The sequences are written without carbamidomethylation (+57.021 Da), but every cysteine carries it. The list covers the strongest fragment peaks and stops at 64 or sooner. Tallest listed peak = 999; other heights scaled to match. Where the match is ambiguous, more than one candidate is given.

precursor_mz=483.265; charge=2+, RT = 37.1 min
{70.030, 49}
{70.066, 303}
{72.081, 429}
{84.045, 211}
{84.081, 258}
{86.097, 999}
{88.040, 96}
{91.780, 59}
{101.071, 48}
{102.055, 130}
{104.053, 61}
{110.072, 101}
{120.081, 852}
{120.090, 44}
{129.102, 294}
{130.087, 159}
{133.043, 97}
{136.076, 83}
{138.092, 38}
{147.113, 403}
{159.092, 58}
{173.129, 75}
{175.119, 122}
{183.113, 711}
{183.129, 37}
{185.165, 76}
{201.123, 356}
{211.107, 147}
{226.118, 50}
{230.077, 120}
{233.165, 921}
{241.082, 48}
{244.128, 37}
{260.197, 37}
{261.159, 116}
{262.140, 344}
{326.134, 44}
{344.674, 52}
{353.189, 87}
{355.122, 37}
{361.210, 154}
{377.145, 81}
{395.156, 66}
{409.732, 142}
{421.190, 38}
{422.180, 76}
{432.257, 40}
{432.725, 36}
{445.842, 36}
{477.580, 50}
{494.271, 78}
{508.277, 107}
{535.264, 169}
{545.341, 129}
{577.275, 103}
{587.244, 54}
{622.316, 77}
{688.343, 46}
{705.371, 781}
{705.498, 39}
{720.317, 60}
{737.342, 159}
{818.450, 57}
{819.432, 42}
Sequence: FICIREK 0.95
Elemental formula: C43H72N12O11S | Calculated mass: 964.5164 Da | Intensity explained: 54% | Cleavages seen: 5 of 6 | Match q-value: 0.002
Fragment ions:
| m/z | ion |
|---|---|
| 84.045 | imm. E-18 |
| 84.081 | imm. K-17 |
| 86.097 | imm. L/I |
| 102.055 | imm. E |
| 120.081 | imm. F |
| 129.102 | y1-18 |
| 130.087 | y1-17 |
| 133.043 | imm. C(cam) |
| 147.113 | y1 |
| 233.165 | a2 |
| 261.159 | b2 |
| 344.674 | y5-17^2 |
| 353.189 | y5^2 |
| 409.732 | y6^2 |
| 421.190 | b3 |
| 432.257 | y3 |
| 545.341 | y4 |
| 688.343 | y5-17 |
| 705.371 | y5 |
| 818.450 | y6 |

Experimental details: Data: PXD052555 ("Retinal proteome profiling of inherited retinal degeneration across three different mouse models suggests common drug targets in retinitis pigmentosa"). Sample from Mus musculus. Conditions of this sample: material: retina; genotype: Pde6b rd10 homozygous; health: retinitis pigmentosa model; time: postnatal day 38; setting: dark rearing to postnatal day 28, then cyclic light rearing for 9 days; sex: male. Enzyme: trypsin. Acquired on Q Exactive with HCD.